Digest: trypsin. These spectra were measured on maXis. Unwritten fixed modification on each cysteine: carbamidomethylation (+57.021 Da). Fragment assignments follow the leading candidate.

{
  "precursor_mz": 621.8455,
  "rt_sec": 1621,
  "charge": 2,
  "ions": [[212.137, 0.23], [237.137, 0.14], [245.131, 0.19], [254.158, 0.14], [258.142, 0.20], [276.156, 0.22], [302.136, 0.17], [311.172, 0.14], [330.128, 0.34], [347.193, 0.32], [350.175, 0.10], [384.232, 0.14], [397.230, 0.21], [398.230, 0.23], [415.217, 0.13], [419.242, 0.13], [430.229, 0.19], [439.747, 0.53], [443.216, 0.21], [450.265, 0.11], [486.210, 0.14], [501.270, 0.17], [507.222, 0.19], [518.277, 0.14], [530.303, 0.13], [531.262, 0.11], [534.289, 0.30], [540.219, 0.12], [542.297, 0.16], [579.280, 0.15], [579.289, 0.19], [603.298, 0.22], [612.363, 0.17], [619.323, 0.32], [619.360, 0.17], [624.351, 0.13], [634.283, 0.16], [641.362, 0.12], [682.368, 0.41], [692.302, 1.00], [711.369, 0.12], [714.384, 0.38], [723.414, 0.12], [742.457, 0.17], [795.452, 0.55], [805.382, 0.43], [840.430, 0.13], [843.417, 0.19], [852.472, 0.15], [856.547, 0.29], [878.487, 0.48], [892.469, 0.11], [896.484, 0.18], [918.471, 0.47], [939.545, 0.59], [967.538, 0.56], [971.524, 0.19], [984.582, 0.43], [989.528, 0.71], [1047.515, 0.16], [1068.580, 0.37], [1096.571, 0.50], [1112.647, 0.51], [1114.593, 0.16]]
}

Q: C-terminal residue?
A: K, that is, lysine.

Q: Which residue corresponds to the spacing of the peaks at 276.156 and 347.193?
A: The gap equals 71.037 and corresponds to alanine (A), which has a residue mass of 71.037.

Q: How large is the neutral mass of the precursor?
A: First m/z − 1.00728, then × 2: 1241.676 Da.

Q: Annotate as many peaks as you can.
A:
b(2)-NH3 237.137
b(2) 254.158
y(2)-H2O 258.142
y(2) 276.156
internal TAE 302.136
y(3) 347.193
b(7)++ 398.230
internal LTAE 415.217
y(4)-H2O 430.229
b(8)-H2O++ 439.747
b(5)-NH3 518.277
internal PPSFL 542.297
b(6) 682.368
b(7) 795.452
b(8)-H2O 878.487
y(8) 892.469
a(9) 939.545
b(9) 967.538
y(9)-H2O 971.524
y(9) 989.528
a(10) 1068.580
b(10) 1096.571

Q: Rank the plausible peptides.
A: PRPPSFLTAEK [secure]

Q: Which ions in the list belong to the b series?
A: b2, b6, b7, b9 and b10.